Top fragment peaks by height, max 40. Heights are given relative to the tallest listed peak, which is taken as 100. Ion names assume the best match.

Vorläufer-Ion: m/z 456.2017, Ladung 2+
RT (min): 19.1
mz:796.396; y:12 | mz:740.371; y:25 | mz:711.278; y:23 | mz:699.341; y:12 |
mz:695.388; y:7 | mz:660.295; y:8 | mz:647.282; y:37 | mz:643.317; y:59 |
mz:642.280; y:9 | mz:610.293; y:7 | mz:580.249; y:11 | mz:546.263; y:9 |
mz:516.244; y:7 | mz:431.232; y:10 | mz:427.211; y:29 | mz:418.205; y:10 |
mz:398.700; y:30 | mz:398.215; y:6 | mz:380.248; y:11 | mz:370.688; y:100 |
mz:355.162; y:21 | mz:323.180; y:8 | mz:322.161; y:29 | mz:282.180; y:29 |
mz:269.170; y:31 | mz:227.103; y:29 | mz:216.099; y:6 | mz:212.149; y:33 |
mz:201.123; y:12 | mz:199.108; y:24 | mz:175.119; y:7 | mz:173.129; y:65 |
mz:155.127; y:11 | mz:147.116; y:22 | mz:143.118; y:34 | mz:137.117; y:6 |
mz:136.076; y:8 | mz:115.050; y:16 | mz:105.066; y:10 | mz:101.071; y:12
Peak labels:
- y(1), 175.119
- y(4), 580.249
- y(5), 711.278
- b(2), 201.123
- y(4)-CH4SO, 516.244
- y(5)-CH4SO, 647.282
- a(2), 173.129
Likeliest peptide: TVMEEM[Oxidation]R (prob. 0.85); or other (prob. 0.15)
Modifications: oxidation on M6 | Calculated mass: 910.3888 Da | Precursor error: +0.0 ppm | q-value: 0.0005 | Taxon: Homo sapiens | Order taken from the database: T1-V2, E4-M6

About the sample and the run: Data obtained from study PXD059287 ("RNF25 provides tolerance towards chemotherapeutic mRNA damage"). The origin of the sample is Homo sapiens. SILAC HAP1 lysates (RIPA, 500 mM NaCl, sonication) pooled 1:1:1, acetone precipitated, trypsin digested; diGly antibody or TiO2 enrichment, SCX fractionation, StageTips; nanoLC C18 55 cm, DDA top15 HCD on Orbitrap. Sample details: strain: HAP1; material: cells; dose: 5 µM; time: 4 hours; extract: diGly (ubiquitin remnant) peptide enrichment. The protein sample was treated with trypsin for digestion. Setup: Q Exactive Plus, HCD.